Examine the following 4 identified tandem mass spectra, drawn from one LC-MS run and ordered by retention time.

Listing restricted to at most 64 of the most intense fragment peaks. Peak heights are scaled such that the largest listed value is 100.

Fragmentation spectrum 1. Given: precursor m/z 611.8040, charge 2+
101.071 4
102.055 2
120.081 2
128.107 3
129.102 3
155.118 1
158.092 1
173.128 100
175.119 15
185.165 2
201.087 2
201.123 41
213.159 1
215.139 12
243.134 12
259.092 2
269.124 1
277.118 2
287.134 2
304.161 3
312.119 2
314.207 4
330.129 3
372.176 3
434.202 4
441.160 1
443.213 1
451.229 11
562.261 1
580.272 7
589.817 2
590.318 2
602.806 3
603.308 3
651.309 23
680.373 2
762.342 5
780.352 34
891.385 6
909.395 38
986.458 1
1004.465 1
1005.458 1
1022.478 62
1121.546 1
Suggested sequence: TVLEEAEFQ(+0.98)R
Conf.: 0.99
Next best: n/a
Chemical formula: C53H83N13O20 | Matched intensity: 94% | Bond coverage: 9 of 9 | Taxon: Homo sapiens | Neutral mass: 1221.593 Da
Peak annotations: {"immonium E": 102.055, "immonium F": 120.081, "y(1)-NH3": 158.092, "a(2)": 173.128, "y(1)": 175.119, "int(VL-CO)": 185.165, "int(EA)": 201.087, "b(2)": 201.123, "int(VL)": 213.159, "int(LE-CO)": 215.139, "int(LE)": 243.134, "int(EE)": 259.092, "int(EF)": 277.118, "y(2)-NH3": 287.134, "y(2)": 304.161, "int(EEA-H2O)": 312.119, "b(3)": 314.207, "int(EEA)": 330.129, "int(LEE)": 372.176, "y(3)-NH3": 434.202, "int(LEEA)": 443.213, "y(3)": 451.229, "y(4)-H2O": 562.261, "y(4)": 580.272, "y(5)": 651.309, "y(6)-H2O": 762.342, "y(6)": 780.352, "y(7)-H2O": 891.385, "y(7)": 909.395, "y(8)-H2O": 1004.465, "y(8)-NH3": 1005.458, "y(8)": 1022.478, "y(9)": 1121.546}

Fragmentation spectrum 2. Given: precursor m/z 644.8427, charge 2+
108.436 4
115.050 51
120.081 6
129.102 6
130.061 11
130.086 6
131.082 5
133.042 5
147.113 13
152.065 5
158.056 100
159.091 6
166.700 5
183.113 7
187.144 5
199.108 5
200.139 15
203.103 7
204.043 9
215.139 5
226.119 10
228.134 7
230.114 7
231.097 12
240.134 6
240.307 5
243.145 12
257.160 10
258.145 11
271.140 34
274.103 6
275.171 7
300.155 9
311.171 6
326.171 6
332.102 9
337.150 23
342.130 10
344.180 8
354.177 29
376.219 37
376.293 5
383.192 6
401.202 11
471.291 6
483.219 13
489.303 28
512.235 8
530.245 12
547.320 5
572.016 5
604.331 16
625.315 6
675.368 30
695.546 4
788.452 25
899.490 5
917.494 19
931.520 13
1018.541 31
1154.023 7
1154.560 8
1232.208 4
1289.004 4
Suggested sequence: (+43.01)-NITEIADLTQK
Conf.: 0.99
Next best: n/a
Chemical formula: C54H93N15O21 | Matched intensity: 64% | Bond coverage: 10 of 10 | Taxon: Homo sapiens | Neutral mass: 1287.671 Da
Peak annotations: {"y(1)-H2O": 129.102, "a(1)": 130.061, "y(1)-NH3": 130.086, "y(1)": 147.113, "b(1)": 158.056, "int(IT-CO)": 187.144, "int(TE-CO)": 203.103, "int(IT)": 215.139, "int(TQ)": 230.114, "int(TE)": 231.097, "a(2)": 243.145, "y(2)-H2O": 257.160, "y(2)-NH3": 258.145, "b(2)": 271.140, "y(2)": 275.171, "int(IAD)": 300.155, "int(ITE-H2O)": 326.171, "int(ITE)": 344.180, "b(3)-H2O": 354.177, "y(3)": 376.219, "int(ADLT)": 401.202, "y(4)-H2O": 471.291, "b(4)-H2O": 483.219, "y(4)": 489.303, "y(5)": 604.331, "y(6)": 675.368, "y(7)": 788.452, "y(8)-H2O": 899.490, "y(8)": 917.494, "y(9)": 1018.541}

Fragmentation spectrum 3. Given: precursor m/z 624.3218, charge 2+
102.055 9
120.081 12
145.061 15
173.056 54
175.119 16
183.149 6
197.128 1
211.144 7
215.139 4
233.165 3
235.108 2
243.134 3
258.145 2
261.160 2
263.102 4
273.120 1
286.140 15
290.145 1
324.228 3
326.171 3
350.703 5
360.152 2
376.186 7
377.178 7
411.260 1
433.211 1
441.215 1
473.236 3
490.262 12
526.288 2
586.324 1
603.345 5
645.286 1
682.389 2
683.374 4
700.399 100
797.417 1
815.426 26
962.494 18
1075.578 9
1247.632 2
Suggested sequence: (+43.01)-ELFDPIISDR
Conf.: 0.99
Next best: n/a
Chemical formula: C55H86N14O19 | Matched intensity: 97% | Bond coverage: 9 of 9 | Taxon: Homo sapiens | Neutral mass: 1246.629 Da
Peak annotations: {"immonium E": 102.055, "immonium F": 120.081, "a(1)": 145.061, "b(1)": 173.056, "y(1)": 175.119, "int(PI-CO)": 183.149, "int(PI)": 211.144, "int(LF-CO)": 233.165, "int(FD-CO)": 235.108, "a(2)": 258.145, "int(LF)": 261.160, "int(FD)": 263.102, "y(2)-NH3": 273.120, "b(2)": 286.140, "y(2)": 290.145, "int(PII)": 324.228, "int(DPI)": 326.171, "y(6)²⁺": 350.703, "y(3)-NH3": 360.152, "int(LFD)": 376.186, "y(3)": 377.178, "int(PIIS)": 411.260, "b(3)": 433.211, "y(4)-NH3": 473.236, "y(4)": 490.262, "int(PIISD)": 526.288, "y(5)-NH3": 586.324, "y(5)": 603.345, "b(5)": 645.286, "y(6)-H2O": 682.389, "y(6)-NH3": 683.374, "y(6)": 700.399, "y(7)-H2O": 797.417, "y(7)": 815.426, "y(8)": 962.494, "y(9)": 1075.578, "precursor": 1247.632}

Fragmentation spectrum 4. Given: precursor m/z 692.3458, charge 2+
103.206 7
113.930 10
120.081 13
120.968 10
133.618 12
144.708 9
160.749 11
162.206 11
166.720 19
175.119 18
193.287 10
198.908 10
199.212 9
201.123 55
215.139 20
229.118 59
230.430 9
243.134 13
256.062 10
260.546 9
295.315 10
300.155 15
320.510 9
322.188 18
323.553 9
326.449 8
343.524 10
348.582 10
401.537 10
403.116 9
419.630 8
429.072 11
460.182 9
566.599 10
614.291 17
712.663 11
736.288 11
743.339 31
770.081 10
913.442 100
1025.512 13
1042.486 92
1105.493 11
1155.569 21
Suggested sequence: N(+0.98)LIEGLEYEFR
Conf.: 0.99
Next best: n/a
Chemical formula: C63H94N14O21 | Matched intensity: 60% | Bond coverage: 7 of 10 | Taxon: Homo sapiens | Neutral mass: 1382.677 Da
Peak annotations: {"immonium F": 120.081, "y(1)": 175.119, "a(2)": 201.123, "int(IE-CO)": 215.139, "b(2)": 229.118, "int(IE)": 243.134, "int(IEG)": 300.155, "y(2)": 322.188, "y(4)": 614.291, "y(5)": 743.339, "y(7)": 913.442, "y(8)": 1042.486, "y(9)": 1155.569}

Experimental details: The specimen is from Homo sapiens. Recorded for this sample: clinical group: histologically normal; time: adult; material: heart; extract: basic reversed-phase peptide fractionation; method: basic reversed-phase fractionation, LTQ Orbitrap Velos; fraction: 04. Proteolytic enzyme: trypsin. The technique used to fragment the peptides was HCD.